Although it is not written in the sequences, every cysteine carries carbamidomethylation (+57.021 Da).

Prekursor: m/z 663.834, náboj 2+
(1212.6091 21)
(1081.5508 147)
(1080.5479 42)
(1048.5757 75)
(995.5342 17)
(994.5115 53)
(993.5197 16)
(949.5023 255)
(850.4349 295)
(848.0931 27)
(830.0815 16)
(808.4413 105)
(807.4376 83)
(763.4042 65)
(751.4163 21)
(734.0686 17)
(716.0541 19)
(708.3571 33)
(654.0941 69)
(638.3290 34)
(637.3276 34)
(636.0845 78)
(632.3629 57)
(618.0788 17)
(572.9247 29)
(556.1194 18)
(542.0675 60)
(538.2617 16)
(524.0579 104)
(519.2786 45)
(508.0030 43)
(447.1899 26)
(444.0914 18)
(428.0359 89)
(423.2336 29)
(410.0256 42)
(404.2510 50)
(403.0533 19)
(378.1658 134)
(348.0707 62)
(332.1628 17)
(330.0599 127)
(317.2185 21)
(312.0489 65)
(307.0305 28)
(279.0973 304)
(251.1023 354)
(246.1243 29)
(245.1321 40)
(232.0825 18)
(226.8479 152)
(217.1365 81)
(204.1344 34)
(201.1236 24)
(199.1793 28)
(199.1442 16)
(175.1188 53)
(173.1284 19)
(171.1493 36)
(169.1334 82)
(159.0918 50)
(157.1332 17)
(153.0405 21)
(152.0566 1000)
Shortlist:
  DYVVSMLDSLGK, very high, 99%
Molecular formula: C58H95N13O20S
Theoretical neutral mass: 1325.6537 Da
Backbone bonds with an ion: 9 of 11
From protein: Cytosol non-specific dipeptidase (pepD, P15288)
Species: Escherichia coli
Order not fixed by the main ion series: D1-Y2, G11-K12
Interpreted peaks:
204.1344: y2
317.2185: y3
404.2510: y4
519.2786: y5
632.3629: y6
763.4042: y7
850.4349: y8
949.5023: y9
1048.5757: y10
279.0973: b2
378.1658: b3
251.1023: a2
447.1899: internal SMLD
Likely co-fragmented peptide: LMSWGLVDTFR, 2+, precursor 662.84. Ions: y1 175.1188, b2 245.1321, b3 332.1628, y3 423.2336, y4 538.2617, y5 637.3276, y7 807.4376, y8 993.5197, y9 1080.5479

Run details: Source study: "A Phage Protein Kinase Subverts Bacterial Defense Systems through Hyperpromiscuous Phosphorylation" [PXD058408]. The sample was taken from Escherichia coli. The sample was digested using trypsin. Precursor fragmentation: HCD.